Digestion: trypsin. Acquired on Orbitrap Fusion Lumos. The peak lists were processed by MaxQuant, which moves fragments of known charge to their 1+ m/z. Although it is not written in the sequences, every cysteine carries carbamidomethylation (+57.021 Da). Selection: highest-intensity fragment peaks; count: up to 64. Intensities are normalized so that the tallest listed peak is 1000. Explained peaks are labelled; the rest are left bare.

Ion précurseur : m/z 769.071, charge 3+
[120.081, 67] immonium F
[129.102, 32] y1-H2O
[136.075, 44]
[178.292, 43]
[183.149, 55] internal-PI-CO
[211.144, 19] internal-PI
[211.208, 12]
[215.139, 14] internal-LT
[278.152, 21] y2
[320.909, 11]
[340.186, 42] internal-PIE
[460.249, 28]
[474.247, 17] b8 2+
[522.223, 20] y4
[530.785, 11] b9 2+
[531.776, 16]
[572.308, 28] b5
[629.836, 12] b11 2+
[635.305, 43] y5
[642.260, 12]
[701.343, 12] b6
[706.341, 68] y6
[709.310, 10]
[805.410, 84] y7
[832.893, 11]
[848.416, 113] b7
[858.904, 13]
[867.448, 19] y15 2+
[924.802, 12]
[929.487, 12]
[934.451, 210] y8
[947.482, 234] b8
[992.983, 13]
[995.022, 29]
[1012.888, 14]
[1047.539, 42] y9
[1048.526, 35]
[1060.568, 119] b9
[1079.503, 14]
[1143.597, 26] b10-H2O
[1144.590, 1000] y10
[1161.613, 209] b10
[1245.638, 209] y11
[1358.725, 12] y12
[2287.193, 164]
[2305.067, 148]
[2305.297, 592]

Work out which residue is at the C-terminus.
It is lysine (K).

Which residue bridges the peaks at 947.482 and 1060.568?
Here the gap is 113.086, a match for leucine or isoleucine (L/I) with its residue mass of 113.084.

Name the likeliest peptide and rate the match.
1) VSQKEEFVLTPIEVAIEDMK: secure

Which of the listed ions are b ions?
b5, b6, b7, b8, b9, b10 and b11.

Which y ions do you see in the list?
y2, y4, y5, y6, y7, y8, y9, y10, y11, y12 and y15.

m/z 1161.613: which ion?
The peak at m/z 1161.613 is assigned to b10, which represents the first 10 residues (VSQKEEFVLT), charge 1+.